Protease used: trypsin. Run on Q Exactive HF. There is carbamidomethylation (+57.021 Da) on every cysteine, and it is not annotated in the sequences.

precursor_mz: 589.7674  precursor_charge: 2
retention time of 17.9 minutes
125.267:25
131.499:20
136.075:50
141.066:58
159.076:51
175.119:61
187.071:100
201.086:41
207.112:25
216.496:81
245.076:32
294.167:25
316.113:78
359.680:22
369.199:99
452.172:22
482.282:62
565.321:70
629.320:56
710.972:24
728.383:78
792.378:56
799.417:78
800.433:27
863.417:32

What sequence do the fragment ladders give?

The precursor is at m/z 589.7674, its charge is 2+, and its neutral mass is 1177.520 Da.

y series, C-terminal end first, starting from the mass of water plus a proton (19.018):
y1 175.119: +156.101 = R
y3 369.199: +194.080 = a gap that fits G + H (order open)
y4 482.282: +113.083 = L/I
y5 629.320: +147.038 = M(+15.99)
y6 792.378: +163.058 = Y
y7 863.417: +71.039 = A
Remainder from the last y ion to MH+: 315.11 = a gap that fits E + W (order open)

b series, N-terminal residue first, counted from a proton (1.007):
b? 187.071: +186.064 = a gap that fits W, or A + D, or E + G (order open)
b? 316.113: +129.042 = E

From these steps alone: [gap 186.064]EAYM[Oxidation]L[gap 194.080]R. Each L may be isoleucine.

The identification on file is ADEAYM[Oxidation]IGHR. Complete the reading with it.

Gap 186.064 -> AD (186.064)
Gap 194.080 -> GH (194.080)
Its calculated mass is 1177.519 Da, and the precursor gives 1177.520.

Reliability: 99%
Peaks accounted for: 187.071 [b2], 369.199 [y3], 728.383 [y6-CH4SO], 799.417 [y7-CH4SO], 316.113 [b3], 565.321 [y5-CH4SO], 482.282 [y4], 175.119 [y1], 792.378 [y6], 629.320 [y5], 159.076 [a2], 136.075 [Imm-Y], 201.086 [int(EA)], 245.076 [int(DE)], 863.417 [y7], 294.167 [y2-H2O]